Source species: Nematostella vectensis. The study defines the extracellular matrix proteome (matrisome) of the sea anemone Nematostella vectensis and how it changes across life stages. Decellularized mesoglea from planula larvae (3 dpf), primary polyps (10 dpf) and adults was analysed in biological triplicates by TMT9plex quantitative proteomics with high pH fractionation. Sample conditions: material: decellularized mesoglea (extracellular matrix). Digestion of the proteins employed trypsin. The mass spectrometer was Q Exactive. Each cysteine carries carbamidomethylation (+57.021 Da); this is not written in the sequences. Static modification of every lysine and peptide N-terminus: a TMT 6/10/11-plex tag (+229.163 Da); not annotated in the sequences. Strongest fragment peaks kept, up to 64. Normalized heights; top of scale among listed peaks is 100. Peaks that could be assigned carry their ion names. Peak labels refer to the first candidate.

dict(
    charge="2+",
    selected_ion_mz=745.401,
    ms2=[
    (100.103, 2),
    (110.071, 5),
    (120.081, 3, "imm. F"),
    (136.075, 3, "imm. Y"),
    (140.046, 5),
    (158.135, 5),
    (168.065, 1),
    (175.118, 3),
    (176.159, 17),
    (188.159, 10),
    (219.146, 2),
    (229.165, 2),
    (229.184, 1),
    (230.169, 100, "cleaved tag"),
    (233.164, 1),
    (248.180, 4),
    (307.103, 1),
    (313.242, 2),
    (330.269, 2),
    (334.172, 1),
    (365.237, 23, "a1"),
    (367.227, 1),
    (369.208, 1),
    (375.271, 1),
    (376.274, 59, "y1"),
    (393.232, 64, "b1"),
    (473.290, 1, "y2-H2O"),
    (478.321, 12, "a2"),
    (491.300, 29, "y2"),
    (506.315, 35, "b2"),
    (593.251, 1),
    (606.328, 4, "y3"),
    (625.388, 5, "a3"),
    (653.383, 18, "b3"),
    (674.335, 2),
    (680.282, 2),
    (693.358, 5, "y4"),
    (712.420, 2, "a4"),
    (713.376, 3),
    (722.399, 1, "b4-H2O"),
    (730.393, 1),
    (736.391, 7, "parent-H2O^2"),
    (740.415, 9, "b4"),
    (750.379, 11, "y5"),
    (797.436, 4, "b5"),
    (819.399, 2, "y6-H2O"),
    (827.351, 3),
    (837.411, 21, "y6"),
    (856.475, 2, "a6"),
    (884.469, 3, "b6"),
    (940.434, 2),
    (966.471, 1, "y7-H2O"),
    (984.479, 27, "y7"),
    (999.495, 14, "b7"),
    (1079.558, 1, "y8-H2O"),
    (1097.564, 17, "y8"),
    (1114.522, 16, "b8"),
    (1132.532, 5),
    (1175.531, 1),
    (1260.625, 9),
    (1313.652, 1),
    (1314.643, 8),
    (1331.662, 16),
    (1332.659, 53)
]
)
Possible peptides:
#1 YIFSGSDDK - 0.99
Modified residues: only the fixed ones
Formula: C62[13C]8H106N12[15N]2O21
Calculated mass: 1488.7866 Da
Share of listed intensity explained: 74%
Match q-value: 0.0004
Organism: Nematostella vectensis
Measured neutral mass: 1488.787 Da
Order taken from the database: none